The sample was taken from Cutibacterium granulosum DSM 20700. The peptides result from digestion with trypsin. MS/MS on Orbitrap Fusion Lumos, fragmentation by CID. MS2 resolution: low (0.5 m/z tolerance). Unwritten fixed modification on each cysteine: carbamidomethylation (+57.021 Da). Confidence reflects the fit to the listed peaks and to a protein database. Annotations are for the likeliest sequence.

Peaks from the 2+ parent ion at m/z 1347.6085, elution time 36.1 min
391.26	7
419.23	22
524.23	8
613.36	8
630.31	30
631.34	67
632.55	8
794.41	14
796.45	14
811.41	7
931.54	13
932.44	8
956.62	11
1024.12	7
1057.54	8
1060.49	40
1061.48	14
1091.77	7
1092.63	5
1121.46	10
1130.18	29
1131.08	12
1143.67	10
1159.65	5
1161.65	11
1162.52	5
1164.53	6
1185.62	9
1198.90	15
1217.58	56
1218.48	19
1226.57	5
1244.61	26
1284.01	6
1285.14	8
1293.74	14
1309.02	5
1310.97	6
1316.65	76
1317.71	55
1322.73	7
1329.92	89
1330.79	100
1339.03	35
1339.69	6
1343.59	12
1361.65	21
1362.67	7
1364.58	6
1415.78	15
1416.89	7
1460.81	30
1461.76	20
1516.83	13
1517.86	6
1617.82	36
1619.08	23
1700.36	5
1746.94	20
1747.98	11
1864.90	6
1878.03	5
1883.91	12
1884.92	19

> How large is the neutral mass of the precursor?
2693.202 Da, calculated as (m/z − 1.00728) × 2.

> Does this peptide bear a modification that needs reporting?
No, none.

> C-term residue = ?
Arginine (R)

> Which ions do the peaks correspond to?
524.23 (y4); 796.45 (y7 +GNT); 956.62 (y8 +C); 1057.54 (y9 +T); 1217.58 (y10 +C); 1316.65 (y11 +V); 1415.78 (y12 +V); 1516.83 (y13 +T); 1617.82 (y14 +T); 1746.94 (y15 +E); 1883.91 (y16 +H); 1024.12 (y17^2 +Y); 1130.18 (y19^2 +PD); 1198.90 (y20^2 +H); 811.41 (b7); 1159.65 (b20^2); 419.23 (b4-NH3); 630.31 (b6-H2O); 631.34 (b6-NH3); 794.41 (b7-NH3); 931.54 (b8-NH3); 1060.49 (b9-NH3); 1161.65 (b10-NH3); 1361.65 (b12-NH3); 1460.81 (b13-NH3); 1339.03 (precursor-H2O^2); 932.44 (b8-NH3 13C); 1061.48 (b9-NH3 13C); 1162.52 (b10-NH3 13C); 1218.48 (y10 13C); 1317.71 (y11 13C); 1362.67 (b12-NH3 13C); 1416.89 (y12 13C); 1461.76 (b13-NH3 13C); 1517.86 (y13 13C); 1747.98 (y15 13C)

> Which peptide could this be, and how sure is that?
QGIHPDYHETTVVCTCGNTFTTR (99%)

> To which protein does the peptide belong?
Large ribosomal subunit protein bL31 (rpmE, U1GIM6), residues 3 to 25.

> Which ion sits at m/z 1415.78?
m/z: 1415.78 | Ion: y12 | Description: the last 12 residues (VVCTCGNTFTTR), charge 1+

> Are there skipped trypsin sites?
Missed sites: 0.